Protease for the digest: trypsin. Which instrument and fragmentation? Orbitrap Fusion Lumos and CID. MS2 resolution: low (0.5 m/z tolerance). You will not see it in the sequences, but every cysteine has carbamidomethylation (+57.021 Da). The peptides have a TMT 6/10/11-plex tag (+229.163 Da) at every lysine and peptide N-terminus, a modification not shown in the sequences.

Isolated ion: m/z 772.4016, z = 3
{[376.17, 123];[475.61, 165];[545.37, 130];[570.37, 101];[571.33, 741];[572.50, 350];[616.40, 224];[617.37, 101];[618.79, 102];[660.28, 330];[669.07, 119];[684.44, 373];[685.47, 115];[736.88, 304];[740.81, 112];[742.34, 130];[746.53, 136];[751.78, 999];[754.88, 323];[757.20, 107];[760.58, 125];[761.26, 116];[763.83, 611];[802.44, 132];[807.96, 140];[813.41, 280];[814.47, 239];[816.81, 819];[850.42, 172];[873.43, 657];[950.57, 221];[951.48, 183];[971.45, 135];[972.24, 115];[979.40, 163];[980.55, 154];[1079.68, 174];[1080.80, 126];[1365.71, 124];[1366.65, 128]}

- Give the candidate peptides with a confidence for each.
  * MALAFSEQEEHELPVLSR (confidence 0.99)

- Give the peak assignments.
  m/z 571.33: y5
m/z 684.44: y6
m/z 813.41: y7
m/z 950.57: y8
m/z 1079.68: y9
m/z 669.07: y11 2+
m/z 545.37: b3
m/z 616.40: b4
m/z 979.40: b7
m/z 618.79: b9 2+
m/z 1365.71: b10
m/z 751.78: b11 2+
m/z 816.81: b12 2+
m/z 971.45: b15 2+
m/z 850.42: b6 or y14 2+
m/z 572.50: y5 isotope
m/z 617.37: b4 isotope
m/z 685.47: y6 isotope
m/z 1080.80: y9 isotope
m/z 1366.65: b10 isotope

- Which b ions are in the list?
  b3, b4, b7, b9, b10, b11, b12 and b15.

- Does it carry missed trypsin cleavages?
  Zero.

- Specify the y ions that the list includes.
  y5, y6, y7, y8, y9 and y11.